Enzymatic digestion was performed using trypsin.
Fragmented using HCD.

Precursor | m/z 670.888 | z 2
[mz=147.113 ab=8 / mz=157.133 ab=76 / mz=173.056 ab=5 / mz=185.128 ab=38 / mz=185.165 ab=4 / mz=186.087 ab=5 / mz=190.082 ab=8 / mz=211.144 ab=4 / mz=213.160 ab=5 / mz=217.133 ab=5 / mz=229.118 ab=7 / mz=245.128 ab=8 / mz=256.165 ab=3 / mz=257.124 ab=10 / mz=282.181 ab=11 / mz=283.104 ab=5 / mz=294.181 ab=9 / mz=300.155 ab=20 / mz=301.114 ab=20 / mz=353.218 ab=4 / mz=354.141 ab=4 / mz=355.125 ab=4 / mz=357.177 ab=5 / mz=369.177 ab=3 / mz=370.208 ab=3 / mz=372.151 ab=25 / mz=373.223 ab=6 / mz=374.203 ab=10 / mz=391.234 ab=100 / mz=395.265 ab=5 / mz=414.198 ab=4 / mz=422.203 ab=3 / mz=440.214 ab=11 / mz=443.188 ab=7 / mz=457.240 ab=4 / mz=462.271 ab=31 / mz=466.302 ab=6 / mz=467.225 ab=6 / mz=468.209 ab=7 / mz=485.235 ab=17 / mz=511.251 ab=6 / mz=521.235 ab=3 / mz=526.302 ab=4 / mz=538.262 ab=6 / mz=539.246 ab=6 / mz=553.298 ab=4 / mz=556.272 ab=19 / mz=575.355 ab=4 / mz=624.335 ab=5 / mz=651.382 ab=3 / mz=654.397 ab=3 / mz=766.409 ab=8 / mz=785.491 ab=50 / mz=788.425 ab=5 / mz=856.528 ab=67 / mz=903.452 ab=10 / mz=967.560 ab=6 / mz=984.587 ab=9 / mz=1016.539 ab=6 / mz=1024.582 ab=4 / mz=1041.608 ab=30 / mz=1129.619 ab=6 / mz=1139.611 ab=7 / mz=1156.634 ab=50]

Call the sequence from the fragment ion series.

Precursor record: m/z 670.888 | charge 2+ | neutral mass 1339.761 Da.

From the C-terminus, the y series, with water plus one proton (19.018) as its origin:
y1 147.113: +128.095 = K
y2 294.181: +147.068 = F
y3 391.234: +97.053 = P
y4 462.271: +71.037 = A
y5 575.355: +113.084 = L/I
y7 785.491: +210.136 = a gap that fits L/I + P (order open)
y8 856.528: +71.037 = A
y9 984.587: +128.059 = Q
y10 1041.608: +57.021 = G
y11 1156.634: +115.026 = D
Subtracting the last y ion from MH+: 184.13 = a gap that fits A + L/I (order open)

b series, reading in from the N-terminus, initial value a proton (1.007):
b2 185.128: +184.121 = a gap that fits A + L/I (order open)
b3 300.155: +115.027 = D
b4 357.177: +57.022 = G
b5 485.235: +128.058 = Q
b6 556.272: +71.037 = A
b8 766.409: +210.137 = a gap that fits L/I + P (order open)

That gives <184.121>DGQA<210.137>LAPFK; these steps do not settle the rest. L is written for L/I.

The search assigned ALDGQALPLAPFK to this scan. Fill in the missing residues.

- AL: calculated 184.121, observed 184.121
- LP: calculated 210.137, observed 210.137
Its calculated mass is 1339.750 Da, and the precursor gives 1339.761.

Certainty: fairly confident, 90%
Identified fragments: y3 at 391.234, a2 at 157.133, y8 at 856.528, y7 at 785.491, y11 at 1156.634, b2 at 185.128, y4 at 462.271, y10 at 1041.608, internal DGQA at 372.151, internal DGQ at 301.114, b3 at 300.155, b6 at 556.272, b5 at 485.235, internal ALP at 282.181, y3-NH3 at 374.203, internal GQA at 257.124, y9 at 984.587, y2 at 294.181, b8 at 766.409, internal PF at 245.128, y1 at 147.113, b5-NH3 at 468.209, y11-NH3 at 1139.611, internal LD at 229.118, b6-NH3 at 539.246, b6-H2O at 538.262, y9-NH3 at 967.560, y3-H2O at 373.223, b5-H2O at 467.225, b4 at 357.177, internal GQ at 186.087, internal DG at 173.056, internal PF-CO at 217.133, internal ALPL at 395.265, a5 at 457.240, y10-NH3 at 1024.582, internal LP at 211.144, y5 at 575.355, internal PLAPF at 526.302, internal LDGQ at 414.198, internal GQAL at 370.208